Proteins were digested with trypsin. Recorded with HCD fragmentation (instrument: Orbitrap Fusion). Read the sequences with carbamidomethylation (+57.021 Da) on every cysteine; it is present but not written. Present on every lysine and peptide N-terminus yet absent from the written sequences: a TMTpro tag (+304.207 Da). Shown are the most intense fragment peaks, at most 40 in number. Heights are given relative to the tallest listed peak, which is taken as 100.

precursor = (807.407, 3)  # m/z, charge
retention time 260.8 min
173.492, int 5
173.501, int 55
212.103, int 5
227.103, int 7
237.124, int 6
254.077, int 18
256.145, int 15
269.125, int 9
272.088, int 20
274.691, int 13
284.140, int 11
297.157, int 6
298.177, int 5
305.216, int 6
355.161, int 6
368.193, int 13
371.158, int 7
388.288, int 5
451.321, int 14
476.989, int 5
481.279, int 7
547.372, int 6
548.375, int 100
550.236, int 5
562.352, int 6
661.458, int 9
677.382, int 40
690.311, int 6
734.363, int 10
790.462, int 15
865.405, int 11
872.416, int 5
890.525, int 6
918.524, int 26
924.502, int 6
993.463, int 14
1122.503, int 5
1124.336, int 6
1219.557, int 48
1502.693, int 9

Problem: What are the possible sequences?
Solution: GLSDLQPWPEQMAIACGSR
Match confidence: 99%
Other contenders: -

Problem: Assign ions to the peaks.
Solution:
| m/z | ion |
|---|---|
| 305.22 | intact tag |
| 355.16 | PEQ internal |
| 550.24 | y5 |
| 562.35 | b3 |
| 677.38 | b4 |
| 734.36 | y7 |
| 790.46 | b5 |
| 865.41 | y8 |
| 872.42 | y15^2+ |
| 890.53 | a6 |
| 918.52 | b6 |
| 993.46 | y9 |
| 1122.50 | y10 |
| 1219.56 | y11 |
| 1502.69 | y13 |

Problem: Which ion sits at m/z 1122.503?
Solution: The ion y10 accounts for m/z 1122.503: the last 10 residues (EQMAIACGSR), charge 1+.

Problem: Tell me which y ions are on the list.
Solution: y5, y7, y8, y9, y10, y11, y13 and y15.

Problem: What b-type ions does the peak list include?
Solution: b3, b4, b5 and b6.

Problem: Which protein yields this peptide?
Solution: Dolichyl-phosphate beta-glucosyltransferase (Alg5, Q9DB25), residues 179 to 197.